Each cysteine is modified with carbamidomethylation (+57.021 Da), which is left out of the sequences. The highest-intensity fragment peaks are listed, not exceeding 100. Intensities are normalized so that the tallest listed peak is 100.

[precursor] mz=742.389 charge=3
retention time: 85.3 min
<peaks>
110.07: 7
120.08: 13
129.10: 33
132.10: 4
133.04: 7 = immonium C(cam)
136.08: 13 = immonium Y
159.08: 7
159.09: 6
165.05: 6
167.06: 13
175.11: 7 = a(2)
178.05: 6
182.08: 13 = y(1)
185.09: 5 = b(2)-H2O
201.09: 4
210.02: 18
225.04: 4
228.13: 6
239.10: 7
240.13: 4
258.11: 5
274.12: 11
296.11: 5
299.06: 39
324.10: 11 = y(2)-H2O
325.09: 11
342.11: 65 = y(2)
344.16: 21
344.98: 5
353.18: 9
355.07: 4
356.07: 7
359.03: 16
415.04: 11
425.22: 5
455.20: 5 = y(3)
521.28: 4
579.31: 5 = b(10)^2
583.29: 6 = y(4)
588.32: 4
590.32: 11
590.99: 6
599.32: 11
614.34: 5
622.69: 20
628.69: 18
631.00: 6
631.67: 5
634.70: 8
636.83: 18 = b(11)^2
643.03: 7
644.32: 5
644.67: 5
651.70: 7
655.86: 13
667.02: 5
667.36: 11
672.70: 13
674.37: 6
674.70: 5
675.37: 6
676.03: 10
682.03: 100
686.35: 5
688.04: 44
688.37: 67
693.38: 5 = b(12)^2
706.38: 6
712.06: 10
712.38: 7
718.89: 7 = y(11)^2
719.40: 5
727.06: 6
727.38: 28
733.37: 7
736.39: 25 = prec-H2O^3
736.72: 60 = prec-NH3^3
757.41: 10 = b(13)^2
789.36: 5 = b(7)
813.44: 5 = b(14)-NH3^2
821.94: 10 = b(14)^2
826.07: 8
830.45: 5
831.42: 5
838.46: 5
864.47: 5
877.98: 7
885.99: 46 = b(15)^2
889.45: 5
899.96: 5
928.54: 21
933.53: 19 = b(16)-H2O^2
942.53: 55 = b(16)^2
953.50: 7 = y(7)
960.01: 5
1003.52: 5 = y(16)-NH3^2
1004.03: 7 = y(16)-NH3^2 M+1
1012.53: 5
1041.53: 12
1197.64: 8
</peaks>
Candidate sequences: {"TTTAEREIVRDIKEKLCY": "99%"}
Mods: only the fixed ones | Molecular formula: C95H161N27O32S | Calculated monoisotopic mass: 2224.1522 Da | Bond coverage: 9 of 17

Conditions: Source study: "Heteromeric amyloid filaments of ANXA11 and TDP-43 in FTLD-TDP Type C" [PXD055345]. Sampled organism(s): Homo sapiens. Experimental condition: material: prefrontal cortex, sarkosyl-insoluble filament extract; clinical group: FTLD-TDP type C; extract: sarkosyl-insoluble, chymotrypsin digest; fraction: 1. Digested with chymotrypsin. MS/MS on Q Exactive Plus, fragmentation by HCD.